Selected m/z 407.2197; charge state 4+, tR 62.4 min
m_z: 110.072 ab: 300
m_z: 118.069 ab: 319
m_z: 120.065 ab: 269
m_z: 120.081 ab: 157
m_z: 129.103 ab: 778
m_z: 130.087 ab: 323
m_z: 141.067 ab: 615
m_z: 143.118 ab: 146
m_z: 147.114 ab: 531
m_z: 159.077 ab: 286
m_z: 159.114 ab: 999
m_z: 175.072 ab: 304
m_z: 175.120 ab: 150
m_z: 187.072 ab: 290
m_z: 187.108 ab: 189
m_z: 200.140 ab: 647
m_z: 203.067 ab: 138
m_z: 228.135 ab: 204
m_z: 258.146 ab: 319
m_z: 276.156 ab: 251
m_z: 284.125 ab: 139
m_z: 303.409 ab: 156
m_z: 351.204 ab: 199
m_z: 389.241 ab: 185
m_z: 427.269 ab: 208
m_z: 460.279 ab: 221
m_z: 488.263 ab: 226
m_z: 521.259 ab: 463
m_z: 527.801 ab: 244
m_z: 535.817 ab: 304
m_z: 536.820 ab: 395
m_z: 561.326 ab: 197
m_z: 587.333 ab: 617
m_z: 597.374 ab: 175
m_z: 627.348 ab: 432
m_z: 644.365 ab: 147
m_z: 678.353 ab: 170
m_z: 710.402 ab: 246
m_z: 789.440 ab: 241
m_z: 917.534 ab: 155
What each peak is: {"110.072": "imm(H)", "129.103": "y1-H2O", "130.087": "y1-NH3", "147.114": "y1", "159.077": "a2", "187.072": "b2", "258.146": "y2-H2O", "276.156": "y2", "389.241": "y3", "460.279": "y4", "527.801": "y9(2+)", "561.326": "y5", "627.348": "y11(2+)", "789.440": "y7", "917.534": "y8"}
Top candidate: ADSVAQHKDITALEK
Assignment confidence: firm, 99%
Chemical formula: C69H116N20O25 | Theoretical neutral mass: 1624.8420 Da | Error: +4.7 ppm | Share of listed intensity explained: 39% | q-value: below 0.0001 | From protein: NADH dehydrogenase (Ubiquinone) 13 kDa B subunit (ND-13B, Q9VTB4) | Residues: 56-70 | Taxon: Drosophila melanogaster | Observed mass: 1624.850 Da | Stretches of unproven order: A1-D2, S3-V4, A5-Q6, D9-I10

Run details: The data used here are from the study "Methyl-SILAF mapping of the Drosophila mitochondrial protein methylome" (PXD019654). The sample material stems from Drosophila melanogaster. Protein digestion was performed with trypsin. Fragment ions were generated by HCD.